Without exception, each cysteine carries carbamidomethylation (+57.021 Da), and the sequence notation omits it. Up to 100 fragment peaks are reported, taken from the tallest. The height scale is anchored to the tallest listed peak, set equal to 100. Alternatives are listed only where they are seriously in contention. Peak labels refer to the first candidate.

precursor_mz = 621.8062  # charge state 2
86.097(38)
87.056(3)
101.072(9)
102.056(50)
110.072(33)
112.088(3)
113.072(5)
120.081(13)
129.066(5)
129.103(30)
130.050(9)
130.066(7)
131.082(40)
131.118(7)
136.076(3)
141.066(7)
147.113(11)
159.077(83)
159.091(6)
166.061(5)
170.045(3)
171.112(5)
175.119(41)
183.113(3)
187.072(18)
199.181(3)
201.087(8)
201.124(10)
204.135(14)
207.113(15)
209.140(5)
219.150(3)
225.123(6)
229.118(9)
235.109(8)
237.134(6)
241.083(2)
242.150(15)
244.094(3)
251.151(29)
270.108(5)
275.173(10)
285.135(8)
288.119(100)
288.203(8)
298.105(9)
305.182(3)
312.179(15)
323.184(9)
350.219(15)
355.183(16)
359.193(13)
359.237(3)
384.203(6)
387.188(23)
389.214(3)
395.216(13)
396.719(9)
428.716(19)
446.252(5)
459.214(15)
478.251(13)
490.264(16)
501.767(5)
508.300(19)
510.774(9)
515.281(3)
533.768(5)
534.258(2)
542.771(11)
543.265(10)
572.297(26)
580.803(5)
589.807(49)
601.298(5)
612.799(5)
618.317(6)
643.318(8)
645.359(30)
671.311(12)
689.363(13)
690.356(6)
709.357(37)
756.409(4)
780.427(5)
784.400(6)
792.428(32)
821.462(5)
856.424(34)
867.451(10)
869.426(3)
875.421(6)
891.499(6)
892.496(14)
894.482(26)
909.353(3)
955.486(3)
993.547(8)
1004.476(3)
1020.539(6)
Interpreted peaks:
y1+ +R	175.119
y2+ +H	312.179
y3+ +M(ox)	459.214
y4+ +L	572.297
y5+ +H	709.357
y5++	355.183
y6+ +F	856.424
y6++	428.716
y7+ +V	955.486
y7++	478.251
y8++ +E	542.771
b2+ +SA	159.077
b3+ +E	288.119
b4+ +V	387.188
b5+ +F	534.258
b6+ +H	671.311
b7+ +L	784.400
y3-CH4SO+	395.216
y4-CH4SO+	508.300
y5-CH4SO+	645.359
y5-CH4SO++	323.184
y6-CH4SO+	792.428
y6-CH4SO++	396.719
y7-CH4SO+	891.499
y7-CH4SO++	446.252
y8-CH4SO+	1020.539
y8-CH4SO++	510.774
y8-H2O++	533.768
b2-H2O+	141.066
b3-H2O+	270.108
a2+	131.082
a4+	359.193
a6+	643.318
a7+	756.409
p-CH4SO++	589.807
p-H2O++	612.799
AE internal	201.087
EV-CO internal	201.124
EV internal	229.118
HL internal	251.151
FH internal	285.135
VFH internal	384.203
imm. L/I	86.097
imm. E	102.056
imm. H	110.072
imm. R-NH3	112.088
imm. F	120.081
Suggested sequence: SAEVFHLM(ox)HR
Est. probability: 99%
PTMs: oxidation on M8; Molecular formula: C54H83N17O15S; Error: +0.3 ppm; Share of listed intensity explained: 70%; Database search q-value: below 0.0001; Observed mass: 1241.598 Da; Residues whose order the peaks leave open: S1-A2
Probably co-isolated: LQWDQGEEGEAQTNAGK, 3+, precursor 620.95. Ions: y1+ 147.113, y2+ 204.135, b2+ 242.150, y3+ 275.173, y4+ 389.214, y5+ 490.264, y6+ 618.317, y7+ 689.363, y9+ 875.421

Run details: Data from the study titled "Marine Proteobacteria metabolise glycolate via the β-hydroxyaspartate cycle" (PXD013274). Source species: Paracoccus denitrificans PD1222. Proteolysis: trypsin. Acquired on Q Exactive.